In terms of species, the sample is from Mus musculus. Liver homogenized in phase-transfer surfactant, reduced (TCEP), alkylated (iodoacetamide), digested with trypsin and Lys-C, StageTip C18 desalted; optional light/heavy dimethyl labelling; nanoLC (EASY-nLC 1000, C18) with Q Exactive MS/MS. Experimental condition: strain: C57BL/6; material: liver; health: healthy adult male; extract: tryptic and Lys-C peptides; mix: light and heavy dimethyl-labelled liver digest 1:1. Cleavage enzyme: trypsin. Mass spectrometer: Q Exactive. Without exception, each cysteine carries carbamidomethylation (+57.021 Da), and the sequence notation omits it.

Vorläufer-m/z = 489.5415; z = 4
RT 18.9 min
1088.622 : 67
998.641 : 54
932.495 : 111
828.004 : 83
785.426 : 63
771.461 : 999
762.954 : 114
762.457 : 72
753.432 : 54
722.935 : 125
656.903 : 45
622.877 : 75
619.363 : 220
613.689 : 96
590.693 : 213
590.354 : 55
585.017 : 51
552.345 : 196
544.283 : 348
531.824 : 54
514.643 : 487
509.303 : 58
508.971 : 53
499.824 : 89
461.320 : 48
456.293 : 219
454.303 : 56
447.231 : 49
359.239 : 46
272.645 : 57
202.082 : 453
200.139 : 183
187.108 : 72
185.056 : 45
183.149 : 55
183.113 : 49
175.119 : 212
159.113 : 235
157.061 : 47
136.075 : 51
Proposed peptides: {"VSNLPTVK[Dimethyl]K[Dimethyl]FLQPGSQR": "90%"}
Mods: dimethylation on K8 and dimethylation on K9
Error: +0.3 ppm
Intensity explained: 70%
Bond coverage: 12 of 16
Neutral mass: 1954.137 Da
Order not fixed by the main ion series: T6-V7, L11-Q12, G14-Q16
Labelled peaks: 159.113 a2; 175.119 y1; 187.108 b2; 202.082 int. SN; 272.645 y5(2+); 447.231 y4; 454.303 int. PTVK[Dimethyl]; 514.643 y13(3+); 544.283 y5; 590.354 y15(3+); 619.363 y16(3+); 622.877 y10(2+); 722.935 y12(2+); 762.457 y13-H2O(2+); 762.954 y13-NH3(2+); 771.461 y13(2+); 785.426 y7; 828.004 y14(2+); 932.495 y8; 1088.622 y9